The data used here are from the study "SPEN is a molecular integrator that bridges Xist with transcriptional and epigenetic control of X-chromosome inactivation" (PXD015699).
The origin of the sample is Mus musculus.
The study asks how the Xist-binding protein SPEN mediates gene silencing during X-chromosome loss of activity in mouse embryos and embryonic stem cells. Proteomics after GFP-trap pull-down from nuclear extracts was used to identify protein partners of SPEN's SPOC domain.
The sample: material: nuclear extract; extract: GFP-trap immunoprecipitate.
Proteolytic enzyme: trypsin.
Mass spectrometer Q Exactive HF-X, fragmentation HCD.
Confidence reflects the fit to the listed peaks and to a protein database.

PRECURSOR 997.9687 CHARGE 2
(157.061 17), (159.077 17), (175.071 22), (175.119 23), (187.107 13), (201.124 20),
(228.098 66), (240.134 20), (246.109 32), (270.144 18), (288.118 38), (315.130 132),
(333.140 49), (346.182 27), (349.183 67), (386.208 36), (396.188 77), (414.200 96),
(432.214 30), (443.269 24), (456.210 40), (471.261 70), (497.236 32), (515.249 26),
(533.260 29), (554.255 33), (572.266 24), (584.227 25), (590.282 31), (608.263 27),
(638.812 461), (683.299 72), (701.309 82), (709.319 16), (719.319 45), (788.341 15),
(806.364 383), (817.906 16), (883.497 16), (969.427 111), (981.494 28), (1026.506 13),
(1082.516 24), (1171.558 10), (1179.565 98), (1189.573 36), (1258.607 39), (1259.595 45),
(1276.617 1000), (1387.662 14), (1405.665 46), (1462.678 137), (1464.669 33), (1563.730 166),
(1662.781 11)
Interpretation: SSASVTGEPPLYPTGSDSSR
Conf.: 99%
PTMs: none | Chemical formula: C83H131N23O34 | Calculated monoisotopic mass: 1993.9229 Da | Precursor mass error: -0.0 ppm | Intensity explained: 87% | Species: Mus musculus
Fragment annotation: 157.061 -> b2-18; 159.077 -> internal SA; 175.071 -> b2; 175.119 -> y1; 187.107 -> internal SV; 201.124 -> internal VT; 228.098 -> b3-18; 246.109 -> b3; 288.118 -> internal TGE; 315.130 -> b4-18; 333.140 -> b4; 349.183 -> y3; 414.200 -> b5-18; 432.214 -> b5; 471.261 -> internal PPLY; 515.249 -> b6-18; 533.260 -> b6; 572.266 -> b7-18; 590.282 -> b7; 608.263 -> y6; 638.812 -> y12^2+; 701.309 -> b8-18; 709.319 -> y7; 719.319 -> b8; 806.364 -> y8; 969.427 -> y9; 1026.506 -> b11; 1082.516 -> y10; 1171.558 -> b12-18; 1179.565 -> y11; 1189.573 -> b12; 1258.607 -> y12-18; 1259.595 -> y12-17; 1276.617 -> y12; 1387.662 -> b14; 1405.665 -> y13; 1462.678 -> y14; 1563.730 -> y15; 1662.781 -> y16